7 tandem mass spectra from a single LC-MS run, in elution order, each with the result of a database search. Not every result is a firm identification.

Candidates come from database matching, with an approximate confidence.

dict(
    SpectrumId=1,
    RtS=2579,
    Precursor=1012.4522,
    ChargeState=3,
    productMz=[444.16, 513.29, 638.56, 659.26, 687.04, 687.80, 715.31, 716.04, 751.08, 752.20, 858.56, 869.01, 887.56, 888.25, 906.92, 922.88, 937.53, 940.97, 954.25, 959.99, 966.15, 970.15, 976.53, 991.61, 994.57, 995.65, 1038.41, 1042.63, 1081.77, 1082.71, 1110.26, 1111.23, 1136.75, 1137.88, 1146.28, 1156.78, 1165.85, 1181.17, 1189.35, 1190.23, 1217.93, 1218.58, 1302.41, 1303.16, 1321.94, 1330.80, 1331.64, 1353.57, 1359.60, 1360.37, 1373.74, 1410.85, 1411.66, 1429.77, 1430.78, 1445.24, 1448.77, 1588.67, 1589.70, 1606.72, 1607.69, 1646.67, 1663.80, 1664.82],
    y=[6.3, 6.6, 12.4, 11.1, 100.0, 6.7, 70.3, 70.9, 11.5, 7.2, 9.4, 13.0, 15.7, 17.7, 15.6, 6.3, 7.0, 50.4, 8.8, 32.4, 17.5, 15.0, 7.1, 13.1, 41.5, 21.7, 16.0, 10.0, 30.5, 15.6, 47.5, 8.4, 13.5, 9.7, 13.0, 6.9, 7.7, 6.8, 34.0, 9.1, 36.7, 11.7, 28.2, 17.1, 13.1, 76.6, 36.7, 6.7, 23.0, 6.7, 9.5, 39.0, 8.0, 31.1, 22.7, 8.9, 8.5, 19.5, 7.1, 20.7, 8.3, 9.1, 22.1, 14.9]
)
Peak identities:
- y13++, 715.31
- y14++, 751.08
- y17++, 858.56
- y27+++, 887.56
- y18++, 922.88
- y29+++, 959.99
- y19++, 966.15
- y9-NH3, 976.53
- b10, 991.61
- y20++, 994.57
- y23++, 1110.26
- y25++, 1217.93
- y11-NH3, 1218.58
- b14-H2O, 1302.41
- y27++, 1330.80
- b28++, 1353.57
- y28++ or b15-H2O, 1359.60
- y13, 1429.77
- y13 13C, 1430.78
- b30++, 1445.24
- b18-H2O, 1588.67
- b18-H2O 13C, 1589.70
- b18, 1606.72
- b18 13C, 1607.69
Plausible peptides:
#1 ASC(cam)GPESQSSGGSQGSAAPPGK(cam)EGPYSEPSK, 0.20
#2 ASC(cam)GPESQSSGGSQGSAAPPGKE(cam)GPYSEPSK, 0.05
#3 ASC(cam)GPESQSSGGSQGSAAPPGKEGPYSE(cam)PSK, 0.05
The peaks do not settle the modification site.

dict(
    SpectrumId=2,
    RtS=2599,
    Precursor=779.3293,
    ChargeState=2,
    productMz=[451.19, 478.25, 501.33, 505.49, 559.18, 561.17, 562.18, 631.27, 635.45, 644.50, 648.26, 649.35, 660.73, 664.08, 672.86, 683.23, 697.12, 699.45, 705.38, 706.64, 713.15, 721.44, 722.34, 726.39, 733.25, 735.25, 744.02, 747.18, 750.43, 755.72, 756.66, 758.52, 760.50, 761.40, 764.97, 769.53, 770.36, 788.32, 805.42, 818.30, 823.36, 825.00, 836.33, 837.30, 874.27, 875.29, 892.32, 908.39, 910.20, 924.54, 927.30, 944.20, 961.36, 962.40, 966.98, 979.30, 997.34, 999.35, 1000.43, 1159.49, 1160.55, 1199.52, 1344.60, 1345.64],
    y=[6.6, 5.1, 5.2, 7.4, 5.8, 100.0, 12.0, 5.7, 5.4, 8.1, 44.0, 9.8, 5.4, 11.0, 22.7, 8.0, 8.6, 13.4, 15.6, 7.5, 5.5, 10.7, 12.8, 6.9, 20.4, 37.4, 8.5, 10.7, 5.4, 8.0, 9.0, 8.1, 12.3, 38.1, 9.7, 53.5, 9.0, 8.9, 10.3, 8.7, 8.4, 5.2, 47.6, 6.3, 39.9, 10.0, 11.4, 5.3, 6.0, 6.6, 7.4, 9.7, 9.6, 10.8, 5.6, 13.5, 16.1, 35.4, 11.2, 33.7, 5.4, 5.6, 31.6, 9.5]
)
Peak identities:
- b5, 559.18
- y4, 561.17
- y4 13C, 562.18
- y5-NH3, 631.27
- y10++, 644.50
- y5, 648.26
- y5 13C, 649.35
- y11++, 672.86
- b6 or y12++, 722.34
- y6, 735.25
- y7-H2O, 818.30
- b7, 823.36
- y7, 836.33
- y7 13C, 837.30
- b8-H2O, 892.32
- b8, 910.20
- b9-H2O, 979.30
- b9, 997.34
- y8, 999.35
- y8 13C, 1000.43
- y9, 1159.49
- y9 13C, 1160.55
- y11, 1344.60
- y11 13C, 1345.64
Plausible peptides:
#1 (cam)-GVGQC(cam)YTSSPC(cam)ER, 0.65

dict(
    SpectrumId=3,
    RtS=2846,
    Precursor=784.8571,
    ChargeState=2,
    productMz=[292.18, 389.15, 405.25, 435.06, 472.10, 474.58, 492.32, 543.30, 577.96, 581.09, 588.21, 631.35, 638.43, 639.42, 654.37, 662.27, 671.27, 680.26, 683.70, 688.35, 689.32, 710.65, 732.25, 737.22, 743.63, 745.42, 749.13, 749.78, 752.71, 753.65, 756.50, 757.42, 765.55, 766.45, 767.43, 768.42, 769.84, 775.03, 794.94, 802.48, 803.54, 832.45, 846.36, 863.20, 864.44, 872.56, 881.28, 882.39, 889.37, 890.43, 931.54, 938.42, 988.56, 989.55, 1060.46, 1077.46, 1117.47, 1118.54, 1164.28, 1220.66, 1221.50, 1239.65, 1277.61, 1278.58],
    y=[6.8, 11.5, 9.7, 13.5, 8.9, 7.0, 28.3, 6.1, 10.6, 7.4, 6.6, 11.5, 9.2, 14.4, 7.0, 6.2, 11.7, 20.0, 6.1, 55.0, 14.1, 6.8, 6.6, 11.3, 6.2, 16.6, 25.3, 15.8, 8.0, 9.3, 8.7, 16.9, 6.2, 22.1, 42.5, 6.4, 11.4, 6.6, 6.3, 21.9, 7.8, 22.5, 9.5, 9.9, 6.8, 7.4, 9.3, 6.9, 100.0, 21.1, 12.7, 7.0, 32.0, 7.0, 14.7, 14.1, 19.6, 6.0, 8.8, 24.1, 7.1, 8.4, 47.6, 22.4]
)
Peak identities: -
Plausible peptides: no confident match

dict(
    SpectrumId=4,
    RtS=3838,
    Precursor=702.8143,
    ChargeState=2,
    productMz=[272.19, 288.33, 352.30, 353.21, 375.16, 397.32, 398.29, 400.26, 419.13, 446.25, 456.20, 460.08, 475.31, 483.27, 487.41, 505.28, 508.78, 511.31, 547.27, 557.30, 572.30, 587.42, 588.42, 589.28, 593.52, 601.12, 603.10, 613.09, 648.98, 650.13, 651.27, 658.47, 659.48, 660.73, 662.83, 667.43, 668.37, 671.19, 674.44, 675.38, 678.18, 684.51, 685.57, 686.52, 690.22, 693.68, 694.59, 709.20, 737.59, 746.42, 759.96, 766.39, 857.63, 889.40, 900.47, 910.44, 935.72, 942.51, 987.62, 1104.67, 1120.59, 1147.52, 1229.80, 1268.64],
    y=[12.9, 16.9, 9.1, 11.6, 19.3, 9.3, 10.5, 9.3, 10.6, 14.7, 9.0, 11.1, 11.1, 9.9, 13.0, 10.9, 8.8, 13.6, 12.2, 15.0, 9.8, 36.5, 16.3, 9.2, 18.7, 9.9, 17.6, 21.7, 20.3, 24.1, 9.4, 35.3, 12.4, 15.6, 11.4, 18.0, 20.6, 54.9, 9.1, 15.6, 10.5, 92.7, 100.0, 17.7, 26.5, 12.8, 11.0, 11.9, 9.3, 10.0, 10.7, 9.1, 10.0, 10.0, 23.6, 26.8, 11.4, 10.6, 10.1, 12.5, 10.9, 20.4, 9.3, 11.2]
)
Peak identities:
- y2, 272.19
- b3-H2O, 400.26
- y4, 446.25
- b4, 505.28
- b5, 668.37
- y8, 900.47
- y9, 987.62
- y10, 1147.52
Plausible peptides:
#1 (cam)-LSC(cam)SYSGFSSPR, 0.35

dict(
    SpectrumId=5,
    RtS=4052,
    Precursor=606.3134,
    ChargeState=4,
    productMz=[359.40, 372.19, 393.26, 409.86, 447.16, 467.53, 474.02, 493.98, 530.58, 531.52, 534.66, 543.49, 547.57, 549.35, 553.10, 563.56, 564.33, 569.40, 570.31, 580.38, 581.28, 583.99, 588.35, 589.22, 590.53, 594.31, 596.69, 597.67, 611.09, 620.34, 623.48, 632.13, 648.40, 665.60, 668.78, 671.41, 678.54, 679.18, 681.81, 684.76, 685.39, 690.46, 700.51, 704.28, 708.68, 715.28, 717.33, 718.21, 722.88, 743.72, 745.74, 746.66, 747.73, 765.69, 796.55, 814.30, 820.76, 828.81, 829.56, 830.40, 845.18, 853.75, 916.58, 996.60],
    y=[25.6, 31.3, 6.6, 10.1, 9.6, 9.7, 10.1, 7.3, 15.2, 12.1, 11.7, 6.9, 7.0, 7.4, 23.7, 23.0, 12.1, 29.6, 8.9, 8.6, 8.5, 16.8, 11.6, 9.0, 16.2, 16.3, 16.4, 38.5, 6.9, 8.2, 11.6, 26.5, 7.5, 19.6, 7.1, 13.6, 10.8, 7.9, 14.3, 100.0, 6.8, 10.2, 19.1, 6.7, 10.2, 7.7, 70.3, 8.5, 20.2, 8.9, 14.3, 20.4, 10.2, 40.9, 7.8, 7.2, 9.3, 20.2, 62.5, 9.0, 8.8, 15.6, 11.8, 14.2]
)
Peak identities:
- y6++, 359.40
- b4, 372.19
- y16+++, 611.09
- y5, 620.34
- y11++ or b7-NH3, 632.13
- b13++, 681.81
- y18+++, 684.76
- y12++, 700.51
- y6, 717.33
- y6 13C, 718.21
- y21+++, 765.69
- b8, 796.55
- y14++, 814.30
- b16++, 853.75
Plausible peptides:
#1 KGAN(deam)GYGFNLHSDKSKPGQFIR, 0.50
#2 KGANGYGFN(deam)LHSDKSKPGQFIR, 0.30
The peaks do not settle the modification site.

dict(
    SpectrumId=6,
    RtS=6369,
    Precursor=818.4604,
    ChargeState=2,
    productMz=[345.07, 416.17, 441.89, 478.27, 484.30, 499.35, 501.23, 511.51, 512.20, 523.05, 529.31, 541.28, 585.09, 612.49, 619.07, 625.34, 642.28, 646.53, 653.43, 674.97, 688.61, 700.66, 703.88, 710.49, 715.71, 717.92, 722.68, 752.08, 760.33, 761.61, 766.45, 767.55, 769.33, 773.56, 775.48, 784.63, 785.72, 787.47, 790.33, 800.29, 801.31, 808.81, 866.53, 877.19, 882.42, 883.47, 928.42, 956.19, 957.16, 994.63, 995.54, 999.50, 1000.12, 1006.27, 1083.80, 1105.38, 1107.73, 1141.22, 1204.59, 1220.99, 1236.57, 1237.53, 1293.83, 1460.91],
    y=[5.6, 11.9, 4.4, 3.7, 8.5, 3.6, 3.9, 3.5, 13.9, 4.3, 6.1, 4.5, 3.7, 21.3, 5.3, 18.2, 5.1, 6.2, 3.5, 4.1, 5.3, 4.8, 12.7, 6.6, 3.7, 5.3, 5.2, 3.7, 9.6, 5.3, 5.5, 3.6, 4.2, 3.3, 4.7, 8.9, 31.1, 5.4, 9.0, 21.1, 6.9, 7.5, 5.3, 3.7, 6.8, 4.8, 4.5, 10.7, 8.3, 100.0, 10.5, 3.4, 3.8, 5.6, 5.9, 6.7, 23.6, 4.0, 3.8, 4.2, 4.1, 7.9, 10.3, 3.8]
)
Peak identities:
- b3, 345.07
- b4, 416.17
- y4, 499.35
- a5, 501.23
- b5, 529.31
- y5, 612.49
- b6-NH3, 625.34
- b6, 642.28
- y12++, 646.53
- y13++, 703.88
- y6-NH3, 710.49
- y14++, 761.61
- y7-H2O, 766.45
- y7, 784.63
- y9, 994.63
- y9 13C, 995.54
- y10, 1107.73
- y11, 1220.99
- b12, 1293.83
Plausible peptides:
#1 (cam)-GDDALLPIGDLRPVK, 0.65
#2 GD(cam)DALLPIGDLRPVK, 0.10
The peaks do not settle the modification site.

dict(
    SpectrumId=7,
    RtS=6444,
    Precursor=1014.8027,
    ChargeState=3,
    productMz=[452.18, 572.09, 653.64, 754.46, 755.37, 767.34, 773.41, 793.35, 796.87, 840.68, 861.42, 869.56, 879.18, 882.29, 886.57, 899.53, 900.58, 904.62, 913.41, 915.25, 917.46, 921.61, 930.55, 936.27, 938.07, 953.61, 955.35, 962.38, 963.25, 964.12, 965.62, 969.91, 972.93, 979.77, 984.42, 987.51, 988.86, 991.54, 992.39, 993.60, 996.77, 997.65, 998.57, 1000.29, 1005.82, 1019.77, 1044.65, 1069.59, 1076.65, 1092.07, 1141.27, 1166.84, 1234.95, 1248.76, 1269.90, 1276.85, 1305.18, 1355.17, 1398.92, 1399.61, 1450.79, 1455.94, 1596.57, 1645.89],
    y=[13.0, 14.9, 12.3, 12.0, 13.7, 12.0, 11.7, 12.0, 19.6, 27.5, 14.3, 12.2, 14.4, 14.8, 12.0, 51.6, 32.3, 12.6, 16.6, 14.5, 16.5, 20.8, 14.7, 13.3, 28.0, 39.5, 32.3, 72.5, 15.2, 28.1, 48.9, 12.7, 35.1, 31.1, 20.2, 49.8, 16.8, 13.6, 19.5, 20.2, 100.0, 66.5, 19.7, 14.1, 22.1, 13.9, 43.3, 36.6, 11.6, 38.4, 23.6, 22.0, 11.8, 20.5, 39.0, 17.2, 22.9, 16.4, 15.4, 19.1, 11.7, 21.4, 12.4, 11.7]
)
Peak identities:
- b16++, 796.87
- b17++, 840.68
- b7, 861.42
- y10, 955.35
- b19++, 987.51
- b20++, 1044.65
- y11, 1069.59
- b10, 1076.65
- b25++, 1269.90
- b28++, 1399.61
- y14, 1450.79
Plausible peptides:
#1 RSPYEEVSAGN(deam)GGSSLSYMNPNPAATSANL, 0.80

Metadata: Origin (species): Canis lupus familiaris. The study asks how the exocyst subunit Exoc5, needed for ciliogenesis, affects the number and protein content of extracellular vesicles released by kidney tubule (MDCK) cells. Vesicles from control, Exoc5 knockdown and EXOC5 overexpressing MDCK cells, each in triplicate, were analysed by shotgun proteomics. Sample conditions: strain: MDCK; material: extracellular vesicles from conditioned medium; medium: MEM with 5% exosome-depleted FBS; extract: ultracentrifugation pellet, tryptic digest. Proteins were digested with trypsin. Data acquired on LTQ Orbitrap Elite. Fragment m/z values are accurate only to about 0.5.